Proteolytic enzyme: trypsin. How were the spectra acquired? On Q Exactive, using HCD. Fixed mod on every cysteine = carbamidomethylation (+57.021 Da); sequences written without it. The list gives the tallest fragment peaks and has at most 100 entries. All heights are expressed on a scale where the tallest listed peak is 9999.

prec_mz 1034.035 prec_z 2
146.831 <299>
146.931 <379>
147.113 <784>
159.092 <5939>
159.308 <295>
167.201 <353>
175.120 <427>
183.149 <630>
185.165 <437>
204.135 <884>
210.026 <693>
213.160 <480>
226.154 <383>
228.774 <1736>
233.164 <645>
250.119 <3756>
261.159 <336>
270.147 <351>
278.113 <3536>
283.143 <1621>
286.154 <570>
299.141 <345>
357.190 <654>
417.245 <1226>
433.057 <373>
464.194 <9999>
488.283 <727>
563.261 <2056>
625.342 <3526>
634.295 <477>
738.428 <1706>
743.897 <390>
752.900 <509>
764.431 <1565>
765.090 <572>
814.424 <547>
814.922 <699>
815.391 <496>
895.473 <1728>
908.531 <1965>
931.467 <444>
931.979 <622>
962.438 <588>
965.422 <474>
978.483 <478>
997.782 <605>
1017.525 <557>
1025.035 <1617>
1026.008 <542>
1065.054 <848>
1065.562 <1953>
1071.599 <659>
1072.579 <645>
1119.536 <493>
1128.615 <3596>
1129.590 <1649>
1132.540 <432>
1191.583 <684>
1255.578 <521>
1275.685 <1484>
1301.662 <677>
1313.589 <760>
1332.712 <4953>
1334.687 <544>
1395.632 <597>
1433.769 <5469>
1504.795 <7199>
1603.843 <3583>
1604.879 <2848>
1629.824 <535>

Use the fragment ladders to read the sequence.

The uncharged mass of the precursor at m/z 1034.035 (2+) is 2066.055 Da.

Take water plus a proton (19.018) as the start and read the y series from the C-terminus:
y1 147.113: +128.095 = K
y2 204.135: +57.022 = G
y 417.245: +213.110 = a gap, perhaps G + R, or N + V
y 488.283: +71.038 = A
y 625.342: +137.059 = H
y 738.428: +113.086 = L/I
y 908.531: +170.103 = a gap, perhaps A + V, or G + L/I
y 1071.599: +163.068 = Y
y 1128.615: +57.016 = G
y 1275.685: +147.070 = F
y 1332.712: +57.027 = G
y 1504.795: +172.083 = a gap, perhaps A + T
From the final y ion to the full peptide (MH+): 562.27 = residues left unassigned

For the b series, read from the N-terminus and start from a proton (1.007):
b2 278.113: +277.106 = a gap, perhaps N + Y
b3 464.194: +186.081 = W
b4 563.261: +99.067 = V
b5 634.295: +71.034 = A

b 634.295 plus y 1332.712 differs from the neutral mass plus two protons by 101.06 = T

Together the steps give [277.106 Da]WVATGFGY[170.103 Da]LHA[213.110 Da]GK, with each open stretch written as its mass. L = Leu or Ile.

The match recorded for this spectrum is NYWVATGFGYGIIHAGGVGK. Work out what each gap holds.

Gap 277.106 -> NY (277.106)
Gap 170.103 -> GI (170.106)
Gap 213.110 -> GGV (213.111)
Whole peptide: calculated 2066.037 Da, measured 2066.055.

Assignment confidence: high
Assigned peaks: {"464.194": "b3", "1504.795": "y16", "159.092": "immonium W", "1332.712": "y14", "250.119": "a2", "1128.615": "y12", "278.113": "b2", "625.342": "y7", "563.261": "b4", "908.531": "y10", "895.473": "y18++", "738.428": "y8", "1275.685": "y13", "417.245": "y5", "204.135": "y2", "147.113": "y1", "488.283": "y6", "1071.599": "y11", "357.190": "int(WVA)", "286.154": "int(WV)", "752.900": "y16++", "634.295": "b5", "743.897": "y16-H2O++"}